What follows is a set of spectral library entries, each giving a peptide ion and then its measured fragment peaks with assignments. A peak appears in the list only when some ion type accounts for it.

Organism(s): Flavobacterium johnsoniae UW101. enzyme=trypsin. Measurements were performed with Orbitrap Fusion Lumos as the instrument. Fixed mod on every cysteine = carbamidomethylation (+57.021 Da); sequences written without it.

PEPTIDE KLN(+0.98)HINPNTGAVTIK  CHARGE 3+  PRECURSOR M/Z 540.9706
    147.112 45% <y1>
    184.107 8% <internal NP-CO>
    212.102 45% <internal NP>
    225.097 24% <internal N(+0.98)H-CO>
    242.186 12% <b2>
    247.639 11% <b4 2+>
    253.092 29% <internal N(+0.98)H>
    260.195 30% <y2>
    304.181 11% <b5 2+>
    313.149 16% <internal PNT>
    329.180 10% <internal TGAV>
    352.688 38% <b6-NH3 2+>
    357.211 10% <b3>
    361.202 58% <b6 2+>
    361.243 36% <y3>
    365.191 11% <internal HIN>
    366.175 39% <internal LN(+0.98)H>
    441.207 10% <internal PNTGA>
    441.754 29% <y9-H2O 2+>
    442.247 37% <y9-NH3 2+>
    450.759 42% <y9 2+>
    460.310 20% <y4>
    476.260 23% <b4-H2O>
    477.244 24% <b4-NH3>
    479.259 13% <internal LN(+0.98)HI>
    480.218 26% <internal N(+0.98)HIN>
    494.270 73% <b4>
    531.347 19% <y5>
    535.297 9% <precursor-NH3 3+>
    572.788 12% <b11-NH3 2+>
    581.301 14% <b11 2+>
    588.368 69% <y6>
    607.353 23% <b5>
    671.405 10% <y7-H2O>
    681.852 9% <y13-NH3 2+>
    689.416 79% <y7>
    703.384 13% <b6-H2O>
    704.370 43% <b6-NH3>
    721.395 62% <b6>
    785.448 10% <y8-H2O>
    786.433 19% <y8-NH3>
    803.458 48% <y8>
    882.499 12% <y9-H2O>
    883.487 42% <y9-NH3>
    900.509 100% <y9>
    1014.550 26% <y10>
    1127.635 9% <y11>
    1144.573 8% <b11-NH3>
Chance of being right: 0.85